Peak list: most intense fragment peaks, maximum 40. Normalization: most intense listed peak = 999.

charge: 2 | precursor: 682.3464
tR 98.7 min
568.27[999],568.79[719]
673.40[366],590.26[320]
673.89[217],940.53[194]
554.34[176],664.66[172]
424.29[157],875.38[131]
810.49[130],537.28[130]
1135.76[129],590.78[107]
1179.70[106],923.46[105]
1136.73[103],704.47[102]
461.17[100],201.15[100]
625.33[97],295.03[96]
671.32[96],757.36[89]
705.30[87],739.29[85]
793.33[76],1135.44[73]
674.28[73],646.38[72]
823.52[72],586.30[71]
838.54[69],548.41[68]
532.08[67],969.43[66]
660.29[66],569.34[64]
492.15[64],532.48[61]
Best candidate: DIPEVAMALYNK - high
Molecular formula: C61H98N14O19S
Theoretical neutral mass: 1362.6853 Da
Mass error: -5.2 ppm
Bond coverage: 5 of 11
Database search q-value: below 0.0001
Taxon: Prymnesium parvum
Neutral mass: 1362.678 Da
Order not shown by the fragments: D1-I2, P3-V5, M7-A8, Y10-K12
Annotation: 201.15 a(2); 424.29 y(3); 537.28 y(4); 554.34 b(5); 568.27 y(10)++; 590.26 y(5)-H2O; 625.33 b(6); 673.40 precursor-H2O++; 739.29 y(6); 793.33 y(7)-NH3; 810.49 y(7); 940.53 b(9); 1135.76 y(10); 1136.73 y(10) isotope

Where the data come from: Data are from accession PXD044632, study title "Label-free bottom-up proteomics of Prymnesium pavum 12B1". The biological source of the sample is Prymnesium parvum. Sample details: strain: 12B1; material: lyophilized cell pellet; extract: tryptic peptides (urea/SDS lysate). Protease for the digest: trypsin. Precursors were fragmented using CID; instrument: Orbitrap Fusion. Low-resolution MS/MS; allow 0.5 m/z on fragment masses.